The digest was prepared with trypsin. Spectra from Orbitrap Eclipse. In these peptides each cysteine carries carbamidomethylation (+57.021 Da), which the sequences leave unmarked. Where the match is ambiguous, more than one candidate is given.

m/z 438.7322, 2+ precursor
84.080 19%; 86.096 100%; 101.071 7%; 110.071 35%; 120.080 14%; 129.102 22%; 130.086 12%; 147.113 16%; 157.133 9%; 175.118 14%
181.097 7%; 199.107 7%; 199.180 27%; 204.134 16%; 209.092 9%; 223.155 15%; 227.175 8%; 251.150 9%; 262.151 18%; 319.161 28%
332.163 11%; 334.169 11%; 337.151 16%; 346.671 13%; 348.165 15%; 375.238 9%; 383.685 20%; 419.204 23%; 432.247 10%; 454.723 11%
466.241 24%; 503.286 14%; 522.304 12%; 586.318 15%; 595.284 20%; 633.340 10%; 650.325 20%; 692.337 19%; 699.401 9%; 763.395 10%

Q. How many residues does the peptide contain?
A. 8 amino acid residues.

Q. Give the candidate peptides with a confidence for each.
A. LAPEFGSR
Probability correct: 99%

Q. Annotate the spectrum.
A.
- 175.118: y1+
- 262.151: y2+
- 466.241: y4+
- 595.284: y5+
- 692.337: y6+
- 346.671: y6++
- 157.133: a2+
- 86.096: Imm-L/I
- 120.080: Imm-F

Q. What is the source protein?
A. P-type Cu(+) transporter (PMCAA1, A0A125YSP6), residues 1708 to 1715.

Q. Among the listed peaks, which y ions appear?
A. y1, y2, y4, y5 and y6.